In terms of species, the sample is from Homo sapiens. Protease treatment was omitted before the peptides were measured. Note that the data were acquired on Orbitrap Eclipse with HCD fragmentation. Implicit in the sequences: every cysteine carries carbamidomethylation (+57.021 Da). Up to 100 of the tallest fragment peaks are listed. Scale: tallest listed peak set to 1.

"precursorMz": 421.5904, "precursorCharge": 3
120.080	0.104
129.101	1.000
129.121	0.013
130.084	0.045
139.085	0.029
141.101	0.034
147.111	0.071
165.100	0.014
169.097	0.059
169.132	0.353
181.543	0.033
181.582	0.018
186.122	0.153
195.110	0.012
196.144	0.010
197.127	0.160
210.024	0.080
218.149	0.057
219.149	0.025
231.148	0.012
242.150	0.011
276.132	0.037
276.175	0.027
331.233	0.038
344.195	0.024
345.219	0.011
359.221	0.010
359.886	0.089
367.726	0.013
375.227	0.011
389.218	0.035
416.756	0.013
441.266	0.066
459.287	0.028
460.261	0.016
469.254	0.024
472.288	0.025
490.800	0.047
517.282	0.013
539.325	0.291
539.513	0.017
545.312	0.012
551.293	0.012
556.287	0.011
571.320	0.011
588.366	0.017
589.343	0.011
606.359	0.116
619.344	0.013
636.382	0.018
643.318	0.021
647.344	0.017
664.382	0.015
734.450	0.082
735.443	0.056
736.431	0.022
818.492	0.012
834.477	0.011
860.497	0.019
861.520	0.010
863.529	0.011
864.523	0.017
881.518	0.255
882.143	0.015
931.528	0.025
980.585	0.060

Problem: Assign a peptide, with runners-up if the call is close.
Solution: GKPVFKFQLAK
Confidence: confident, 99%

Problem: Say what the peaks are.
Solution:
147.11 → y1
218.15 → y2
331.23 → y3
459.29 → y4
606.36 → y5
734.45 → y6
367.73 → y6^2
881.52 → y7
441.27 → y7^2
980.59 → y8
490.80 → y8^2
539.33 → y9^2
359.89 → y9^3
186.12 → b2
129.10 → y1-H2O
130.08 → y1-NH3
589.34 → y5-NH3
359.22 → y6-NH3^2
169.10 → b2-NH3
344.20 → int(PVF)
389.22 → int(FQL)
472.29 → int(KPVF)
551.29 → int(FKFQ)
120.08 → immonium F